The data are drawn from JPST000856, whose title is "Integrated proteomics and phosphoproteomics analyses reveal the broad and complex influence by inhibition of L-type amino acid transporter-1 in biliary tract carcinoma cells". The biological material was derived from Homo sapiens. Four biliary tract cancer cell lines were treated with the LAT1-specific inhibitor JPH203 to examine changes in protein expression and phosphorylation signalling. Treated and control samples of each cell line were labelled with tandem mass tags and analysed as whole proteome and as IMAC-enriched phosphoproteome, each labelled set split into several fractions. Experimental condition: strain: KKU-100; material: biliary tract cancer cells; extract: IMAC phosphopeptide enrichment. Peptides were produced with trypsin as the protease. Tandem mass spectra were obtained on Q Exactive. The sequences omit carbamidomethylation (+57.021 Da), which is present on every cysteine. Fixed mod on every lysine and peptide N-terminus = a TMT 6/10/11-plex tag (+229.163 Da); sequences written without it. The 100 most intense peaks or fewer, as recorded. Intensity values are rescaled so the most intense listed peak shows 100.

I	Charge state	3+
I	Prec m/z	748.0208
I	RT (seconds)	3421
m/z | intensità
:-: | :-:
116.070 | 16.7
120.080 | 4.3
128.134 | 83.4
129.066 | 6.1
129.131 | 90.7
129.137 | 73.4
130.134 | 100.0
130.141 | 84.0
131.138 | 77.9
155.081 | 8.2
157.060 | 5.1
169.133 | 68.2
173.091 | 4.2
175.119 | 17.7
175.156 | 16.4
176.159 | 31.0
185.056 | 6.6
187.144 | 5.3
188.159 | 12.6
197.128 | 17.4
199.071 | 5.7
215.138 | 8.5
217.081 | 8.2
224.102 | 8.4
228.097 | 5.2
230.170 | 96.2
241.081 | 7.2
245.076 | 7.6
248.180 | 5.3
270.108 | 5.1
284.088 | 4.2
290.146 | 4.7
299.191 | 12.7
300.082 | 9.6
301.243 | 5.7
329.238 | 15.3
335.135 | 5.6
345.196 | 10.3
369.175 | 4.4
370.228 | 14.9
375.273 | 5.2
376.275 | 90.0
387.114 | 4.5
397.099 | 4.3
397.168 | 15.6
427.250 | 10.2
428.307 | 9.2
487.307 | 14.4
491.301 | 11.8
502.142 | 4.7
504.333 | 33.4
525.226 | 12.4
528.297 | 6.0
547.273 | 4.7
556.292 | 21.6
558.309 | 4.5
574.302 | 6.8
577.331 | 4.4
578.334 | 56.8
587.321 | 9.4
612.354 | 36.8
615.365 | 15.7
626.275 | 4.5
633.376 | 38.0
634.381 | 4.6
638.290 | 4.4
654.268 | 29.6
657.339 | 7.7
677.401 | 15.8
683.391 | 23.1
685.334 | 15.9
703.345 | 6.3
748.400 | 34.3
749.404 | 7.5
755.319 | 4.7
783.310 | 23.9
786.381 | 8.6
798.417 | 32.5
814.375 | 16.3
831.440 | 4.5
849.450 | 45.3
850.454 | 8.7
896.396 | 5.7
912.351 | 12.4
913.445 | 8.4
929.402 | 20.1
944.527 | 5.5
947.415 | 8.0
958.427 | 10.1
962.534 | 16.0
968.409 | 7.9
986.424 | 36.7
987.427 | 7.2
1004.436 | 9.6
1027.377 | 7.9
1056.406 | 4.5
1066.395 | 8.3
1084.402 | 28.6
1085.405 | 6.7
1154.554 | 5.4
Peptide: S[Phospho]AGEEEDGPVLTDEQK
Confidence: very high, 99%
Formula: C85[13C]8H151N20[15N]2O39P | Matched intensity: 71% | Bond coverage: 12 of 15 | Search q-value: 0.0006 | Protein: ADP-ribosylation factor-like protein 6-interacting protein 4 (ARL6IP4, Q66PJ3) | Position in protein: 148-163 | Residues whose order the peaks leave open: A2-G3, P9-V10, T12-D13
Matched peaks:
reporter 130.13
tag ion 230.17
reporter 129.13
y1 376.28
reporter 130.14
reporter 128.13
reporter 131.14
reporter 129.14
int PV-CO 169.13
y5 849.45
y3 633.38
b8-H3PO4 986.42
y2 504.33
b4 654.27
b8 1084.40
b5 783.31
b4-H3PO4 556.29
b7-H3PO4 929.40
int PV 197.13
b6-H3PO4 814.38
y6 962.53
b5-H3PO4 685.33
y3-H2O 615.37
b1 397.17
b2-H3PO4 370.23
y2-NH3 487.31
b3 525.23
b6 912.35
b3-H3PO4 427.25
y5 iso1 850.45
y12-NH3(2+) 786.38
int LT 215.14
b8-H2O 1066.40
int GP 155.08
int TD 217.08
b7 1027.38
y10-NH3(2+) 657.34
int ED 245.08
b8-H3PO4 iso1 987.43
b8 iso1 1085.41
int AG 129.07
int TD-H2O 199.07
y6-H2O 944.53
int LT-CO 187.14
int DGP 270.11
a5 755.32
y3 iso1 634.38
a4 626.28
a8 1056.41
y5-H2O 831.44
a1 369.18